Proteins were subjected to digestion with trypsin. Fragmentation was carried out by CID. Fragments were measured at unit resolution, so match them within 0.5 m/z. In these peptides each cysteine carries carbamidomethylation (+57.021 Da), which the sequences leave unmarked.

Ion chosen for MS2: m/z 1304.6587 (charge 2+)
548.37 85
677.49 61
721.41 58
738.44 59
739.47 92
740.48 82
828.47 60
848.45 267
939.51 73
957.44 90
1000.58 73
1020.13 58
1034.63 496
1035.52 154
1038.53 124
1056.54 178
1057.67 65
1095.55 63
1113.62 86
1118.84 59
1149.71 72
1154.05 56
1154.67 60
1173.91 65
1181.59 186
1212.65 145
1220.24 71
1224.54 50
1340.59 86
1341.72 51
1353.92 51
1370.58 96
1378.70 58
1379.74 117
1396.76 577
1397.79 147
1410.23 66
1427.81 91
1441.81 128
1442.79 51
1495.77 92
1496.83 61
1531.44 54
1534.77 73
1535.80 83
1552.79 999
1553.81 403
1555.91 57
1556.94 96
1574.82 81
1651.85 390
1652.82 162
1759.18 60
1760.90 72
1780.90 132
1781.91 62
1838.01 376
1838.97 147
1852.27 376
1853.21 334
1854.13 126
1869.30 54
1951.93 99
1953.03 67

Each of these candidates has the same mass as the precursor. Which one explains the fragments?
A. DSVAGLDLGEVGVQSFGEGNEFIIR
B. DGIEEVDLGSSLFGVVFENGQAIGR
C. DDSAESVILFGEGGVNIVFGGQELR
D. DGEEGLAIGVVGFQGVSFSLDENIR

Answer: A
Matched ions (b and y): 22 for A, 0 for B, 1 for C and 1 for D.

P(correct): 99%
Interpreted peaks: y14 1552.79; y12 1396.76; y9 1034.63; y14 isotope 1553.81; y15 1651.85; y17 1838.01; y7 848.45; y10 1181.59; b11 1056.54; y15 isotope 1652.82; y9 isotope 1035.52; y17 isotope 1838.97; y12 isotope 1397.79; b13 1212.65; y16 1780.90; b11-H2O 1038.53; y12-NH3 1379.74; y13 1495.77; y13-H2O++ 739.47; b15 1427.81; b10 957.44; b12 1113.62; b14 1340.59; y4 548.37; y14-NH3 1535.80; b16 1574.82; b10-H2O 939.51; y14-H2O 1534.77; b18 1760.90; b11 isotope 1057.67; b12-H2O 1095.55; y16 isotope 1781.91; y5 677.49; y13 isotope 1496.83; b9 828.47; y21++ 1118.84; y12-H2O 1378.70; y22++ 1154.05; b14 isotope 1341.72